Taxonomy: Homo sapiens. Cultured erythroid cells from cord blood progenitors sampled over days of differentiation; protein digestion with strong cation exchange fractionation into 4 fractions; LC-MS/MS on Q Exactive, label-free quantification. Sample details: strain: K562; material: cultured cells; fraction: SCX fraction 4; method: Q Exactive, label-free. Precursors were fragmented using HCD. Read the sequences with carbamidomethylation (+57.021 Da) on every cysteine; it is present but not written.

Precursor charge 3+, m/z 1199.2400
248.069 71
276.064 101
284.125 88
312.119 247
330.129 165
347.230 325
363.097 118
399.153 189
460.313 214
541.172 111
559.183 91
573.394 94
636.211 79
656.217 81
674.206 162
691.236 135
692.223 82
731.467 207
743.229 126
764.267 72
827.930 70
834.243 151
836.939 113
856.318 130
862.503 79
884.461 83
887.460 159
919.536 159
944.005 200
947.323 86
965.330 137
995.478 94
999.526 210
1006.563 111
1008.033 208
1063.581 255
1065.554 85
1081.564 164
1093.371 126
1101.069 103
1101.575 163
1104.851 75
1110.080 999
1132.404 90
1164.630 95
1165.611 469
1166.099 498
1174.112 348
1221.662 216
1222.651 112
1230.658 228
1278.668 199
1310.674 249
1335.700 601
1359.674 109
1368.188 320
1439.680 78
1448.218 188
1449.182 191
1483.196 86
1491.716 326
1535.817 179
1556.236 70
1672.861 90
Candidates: {"RKEAESCDCLQGFQLTHSLGGGTGSGMGTLLISK": "50%", "RKEAESCDCLQGFQLTHSLGGGTGSGMGTLLLSK": "50%"}
Precursor neutral mass: 3594.698 Da
Peak assignments for the first candidate: 248.069 SC internal; 276.064 CD internal; 312.119 EAE-H2O internal; 330.129 EAE internal; 347.230 y(3); 363.097 SCD internal; 460.313 y(4); 573.394 y(5); 731.467 y(7); 827.930 y(18)-H2O++; 836.939 y(18)++; 862.503 y(8); 887.460 y(19)++; 919.536 y(9); 944.005 y(20)++; 999.526 y(21)-NH3++; 1006.563 y(10); 1008.033 y(21)++; 1063.581 y(11); 1081.564 y(22)++; 1101.069 y(23)-H2O++; 1101.575 y(23)-NH3++; 1110.080 y(23)++; 1164.630 y(12); 1165.611 y(24)-NH3++; 1174.112 y(24)++; 1221.662 y(13); 1230.658 y(25)++; 1278.668 y(14); 1310.674 y(26)++; 1335.700 y(15); 1359.674 y(27)-NH3++; 1368.188 y(27)++; 1439.680 y(28)-NH3++; 1448.218 y(28)++; 1483.196 y(29)-NH3++; 1491.716 y(29)++; 1535.817 y(17); 1556.236 y(30)++; 1672.861 y(18)